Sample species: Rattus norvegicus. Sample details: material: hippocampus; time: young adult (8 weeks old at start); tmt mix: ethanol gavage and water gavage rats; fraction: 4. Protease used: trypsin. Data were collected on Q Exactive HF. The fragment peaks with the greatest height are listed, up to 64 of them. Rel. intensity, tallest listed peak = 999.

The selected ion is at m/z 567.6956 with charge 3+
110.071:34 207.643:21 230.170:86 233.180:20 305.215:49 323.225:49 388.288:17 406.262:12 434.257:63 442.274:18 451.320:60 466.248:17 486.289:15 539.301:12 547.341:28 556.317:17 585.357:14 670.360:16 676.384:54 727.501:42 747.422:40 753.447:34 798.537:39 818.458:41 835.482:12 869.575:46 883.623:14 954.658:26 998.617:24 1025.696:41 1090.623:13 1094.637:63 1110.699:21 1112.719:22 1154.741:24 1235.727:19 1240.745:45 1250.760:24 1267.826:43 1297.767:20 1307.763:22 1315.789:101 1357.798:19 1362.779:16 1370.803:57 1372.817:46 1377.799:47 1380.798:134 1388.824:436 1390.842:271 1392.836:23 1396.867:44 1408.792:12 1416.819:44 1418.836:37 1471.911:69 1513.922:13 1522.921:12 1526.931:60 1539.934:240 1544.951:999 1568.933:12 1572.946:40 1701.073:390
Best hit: (+304.21)-ELEAAK(+304.21)K(+304.21) (0.90)
Elemental formula: C58[13C]21H136N12[15N]6O21; Mass error: -0.3 ppm; Intensity explained: 21%; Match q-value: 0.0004; Observed mass: 1700.065 Da; Residues the ladder does not order: none
Peaks accounted for: {"451.320": "y1", "883.623": "y2", "954.658": "y3", "1025.696": "y4", "1154.741": "y5", "1267.826": "y6", "434.257": "b1", "547.341": "b2", "676.384": "b3", "747.422": "b4", "818.458": "b5", "1250.760": "b6", "406.262": "a1", "1701.073": "precursor", "305.215": "cleaved tag"}